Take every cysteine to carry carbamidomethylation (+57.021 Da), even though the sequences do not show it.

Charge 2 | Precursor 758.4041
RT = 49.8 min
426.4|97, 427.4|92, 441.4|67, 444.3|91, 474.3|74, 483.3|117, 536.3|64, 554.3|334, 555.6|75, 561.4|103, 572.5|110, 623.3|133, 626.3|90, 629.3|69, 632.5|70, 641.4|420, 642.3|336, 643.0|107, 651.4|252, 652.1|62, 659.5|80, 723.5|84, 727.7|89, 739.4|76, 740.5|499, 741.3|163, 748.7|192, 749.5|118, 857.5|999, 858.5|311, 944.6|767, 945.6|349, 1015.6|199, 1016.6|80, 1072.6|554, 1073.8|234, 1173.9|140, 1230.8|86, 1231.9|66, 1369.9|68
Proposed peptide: LTAGTGASPQASDIVK
Confidence in the match: 99%
Not ruled out: none
Modified residues: none; Elemental formula: C64H110N18O24; Share of listed intensity explained: 72%; Bond coverage: 11 of 15; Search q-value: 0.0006; Protein: Peptidyl-prolyl cis-trans isomerase (MXAN_7110, Q1CWK0); Observed mass: 1514.794 Da; Stretches of unproven order: L1-T2, P9-Q10, D13-V15
Assigned peaks: 857.5 = y8 | 944.6 = y9 | 1072.6 = y11 | 641.4 = b8-H2O | 945.6 = y9 iso1 | 554.3 = b7-H2O | 858.5 = y8 iso1 | 651.4 = y14++ | 1073.8 = y11 iso1 | 1015.6 = y10 | 1173.9 = y12 | 483.3 = b6-H2O | 572.5 = b7 | 561.4 = y5 | 426.4 = b5-H2O | 444.3 = b5 | 1230.8 = y13 | 1016.6 = y10 iso1 | 659.5 = b8 | 739.4 = b9-NH3 | 474.3 = y4 | 632.5 = y6 | 1369.9 = b15 | 1231.9 = y13 iso1

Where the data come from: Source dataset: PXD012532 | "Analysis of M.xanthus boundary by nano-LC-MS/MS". Organism(s): Myxococcus xanthus DK 1622. Recorded for this sample: strain: DK1622; material: colony cells from interaction zone; medium: CTT agar (1.5%); pairing: wild type with wild type (non-boundary); genotype: wild type. Digestion enzyme: trypsin. Measured on LTQ Orbitrap Velos (CID). Fragment tolerance: 0.5 m/z.